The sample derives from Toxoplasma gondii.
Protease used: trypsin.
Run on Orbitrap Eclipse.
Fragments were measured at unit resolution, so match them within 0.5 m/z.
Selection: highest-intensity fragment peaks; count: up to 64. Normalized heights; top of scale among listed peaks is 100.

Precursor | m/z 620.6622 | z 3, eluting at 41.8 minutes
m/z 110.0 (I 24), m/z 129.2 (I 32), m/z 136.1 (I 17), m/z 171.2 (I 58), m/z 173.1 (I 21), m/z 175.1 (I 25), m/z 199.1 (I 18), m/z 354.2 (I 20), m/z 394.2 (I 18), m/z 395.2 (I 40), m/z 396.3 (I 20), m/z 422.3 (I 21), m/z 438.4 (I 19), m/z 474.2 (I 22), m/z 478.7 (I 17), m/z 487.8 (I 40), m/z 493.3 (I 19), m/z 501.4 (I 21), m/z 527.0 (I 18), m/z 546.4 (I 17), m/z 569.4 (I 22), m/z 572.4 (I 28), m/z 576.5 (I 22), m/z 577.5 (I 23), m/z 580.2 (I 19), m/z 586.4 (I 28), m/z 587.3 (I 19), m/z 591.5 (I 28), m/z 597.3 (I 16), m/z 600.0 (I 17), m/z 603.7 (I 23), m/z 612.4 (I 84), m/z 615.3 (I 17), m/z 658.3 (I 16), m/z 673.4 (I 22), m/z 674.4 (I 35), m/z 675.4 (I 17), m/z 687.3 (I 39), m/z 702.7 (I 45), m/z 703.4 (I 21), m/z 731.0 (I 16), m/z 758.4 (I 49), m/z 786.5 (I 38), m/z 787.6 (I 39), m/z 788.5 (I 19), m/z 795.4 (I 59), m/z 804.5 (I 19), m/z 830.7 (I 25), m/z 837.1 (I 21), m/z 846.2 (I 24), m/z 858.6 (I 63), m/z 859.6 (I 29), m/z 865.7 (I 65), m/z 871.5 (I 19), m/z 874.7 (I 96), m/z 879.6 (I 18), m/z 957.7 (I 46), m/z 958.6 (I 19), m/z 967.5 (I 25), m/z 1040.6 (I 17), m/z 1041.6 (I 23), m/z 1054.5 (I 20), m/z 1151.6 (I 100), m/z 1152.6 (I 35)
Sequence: KEDDSKTVVALQEEIR (99%)
Modifications: none
Calculated mass: 1858.9636 Da
Explained intensity: 23%
Bond coverage: 9 of 15
Organism: Toxoplasma gondii
Precursor neutral mass: 1858.965 Da
Interpreted peaks:
m/z 110.0 (I 24) <unassigned>, m/z 129.2 (I 32) <unassigned>, m/z 136.1 (I 17) <unassigned>, m/z 171.2 (I 58) <unassigned>, m/z 173.1 (I 21) <unassigned>, m/z 175.1 (I 25) <y1>, m/z 199.1 (I 18) <unassigned>, m/z 354.2 (I 20) <unassigned>, m/z 394.2 (I 18) <unassigned>, m/z 395.2 (I 40) <unassigned>, m/z 396.3 (I 20) <unassigned>, m/z 422.3 (I 21) <unassigned>, m/z 438.4 (I 19) <unassigned>, m/z 474.2 (I 22) <unassigned>, m/z 478.7 (I 17) <unassigned>, m/z 487.8 (I 40) <unassigned>, m/z 493.3 (I 19) <unassigned>, m/z 501.4 (I 21) <unassigned>, m/z 527.0 (I 18) <unassigned>, m/z 546.4 (I 17) <y4>, m/z 569.4 (I 22) <unassigned>, m/z 572.4 (I 28) <unassigned>, m/z 576.5 (I 22) <unassigned>, m/z 577.5 (I 23) <unassigned>, m/z 580.2 (I 19) <unassigned>, m/z 586.4 (I 28) <unassigned>, m/z 587.3 (I 19) <unassigned>, m/z 591.5 (I 28) <unassigned>, m/z 597.3 (I 16) <unassigned>, m/z 600.0 (I 17) <unassigned>, m/z 603.7 (I 23) <unassigned>, m/z 612.4 (I 84) <unassigned>, m/z 615.3 (I 17) <unassigned>, m/z 658.3 (I 16) <b12²⁺>, m/z 673.4 (I 22) <unassigned>, m/z 674.4 (I 35) <y5>, m/z 675.4 (I 17) <y5 isotope>, m/z 687.3 (I 39) <y12²⁺>, m/z 702.7 (I 45) <unassigned>, m/z 703.4 (I 21) <b6>, m/z 731.0 (I 16) <unassigned>, m/z 758.4 (I 49) <unassigned>, m/z 786.5 (I 38) <b7-H2O or b14²⁺>, m/z 787.6 (I 39) <y6>, m/z 788.5 (I 19) <y6 isotope>, m/z 795.4 (I 59) <unassigned>, m/z 804.5 (I 19) <b7>, m/z 830.7 (I 25) <unassigned>, m/z 837.1 (I 21) <unassigned>, m/z 846.2 (I 24) <unassigned>, m/z 858.6 (I 63) <y7>, m/z 859.6 (I 29) <y7 isotope>, m/z 865.7 (I 65) <unassigned>, m/z 871.5 (I 19) <unassigned>, m/z 874.7 (I 96) <unassigned>, m/z 879.6 (I 18) <unassigned>, m/z 957.7 (I 46) <y8>, m/z 958.6 (I 19) <y8 isotope>, m/z 967.5 (I 25) <unassigned>, m/z 1040.6 (I 17) <unassigned>, m/z 1041.6 (I 23) <unassigned>, m/z 1054.5 (I 20) <unassigned>, m/z 1151.6 (I 100) <unassigned>, m/z 1152.6 (I 35) <unassigned>